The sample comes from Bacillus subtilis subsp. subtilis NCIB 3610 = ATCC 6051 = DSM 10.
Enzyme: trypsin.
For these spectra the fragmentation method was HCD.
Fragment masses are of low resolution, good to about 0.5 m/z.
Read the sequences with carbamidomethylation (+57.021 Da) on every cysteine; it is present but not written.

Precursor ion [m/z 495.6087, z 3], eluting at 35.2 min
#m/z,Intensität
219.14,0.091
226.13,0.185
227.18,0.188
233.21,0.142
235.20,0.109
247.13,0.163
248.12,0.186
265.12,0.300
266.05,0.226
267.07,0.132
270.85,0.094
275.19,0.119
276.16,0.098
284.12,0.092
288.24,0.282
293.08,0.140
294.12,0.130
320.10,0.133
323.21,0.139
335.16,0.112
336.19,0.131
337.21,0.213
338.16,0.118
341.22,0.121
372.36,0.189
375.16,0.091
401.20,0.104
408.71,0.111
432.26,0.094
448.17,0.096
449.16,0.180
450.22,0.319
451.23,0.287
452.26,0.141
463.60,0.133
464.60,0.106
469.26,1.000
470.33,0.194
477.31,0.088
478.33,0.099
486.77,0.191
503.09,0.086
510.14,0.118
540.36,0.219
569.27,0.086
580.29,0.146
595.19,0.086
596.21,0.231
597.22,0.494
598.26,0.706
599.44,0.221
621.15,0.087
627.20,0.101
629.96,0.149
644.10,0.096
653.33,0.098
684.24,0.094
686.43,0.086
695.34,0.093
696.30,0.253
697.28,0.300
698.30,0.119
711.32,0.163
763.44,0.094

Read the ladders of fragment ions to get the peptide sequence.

Neutral mass 1483.804 Da (precursor m/z 495.6087, 3+).

Reading the y ions from the C-terminus, with water plus a proton (19.018) as the start:
y2 275.19: +256.17 = tentatively K/Q + K/Q
y3 372.36: +97.17 = P
y4 469.26: +96.90 = P
y5 598.26: +129.00 = E
y6 711.32: +113.06 = L/I
From the final y ion to the whole peptide (MH+): 773.49 = a stretch of undetermined residues

b ladder, starting at 1.007 for a proton, read from the N-terminus:
b2 227.18: +226.17 = possibly E + P, or L/I + L/I
b3 341.22: +114.04 = N
b? 627.20: +285.98 = a stretch of undetermined residues

From b 627.20, y 711.32 and the neutral mass: 147.30 = F

So far the sequence reads [226.17 Da]N[285.98 Da]FLEPP[256.17 Da], with masses in place of the unread parts. L is written for L/I.

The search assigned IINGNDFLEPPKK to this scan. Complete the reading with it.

II weighs 226.168, for the gap of 226.17.
GND weighs 286.091, for the gap of 285.98.
KK weighs 256.190, for the gap of 256.17.
Calculated mass 1483.803 Da; observed 1483.804 Da.

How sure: high, 99%
Annotated peaks: 227.18 -> b2; 275.19 -> y2; 323.21 -> b3-H2O; 341.22 -> b3; 372.36 -> y3; 469.26 -> y4; 470.33 -> y4 isotope; 598.26 -> y5; 599.44 -> y5 isotope; 627.20 -> b6; 629.96 -> y11++; 686.43 -> y12++; 711.32 -> y6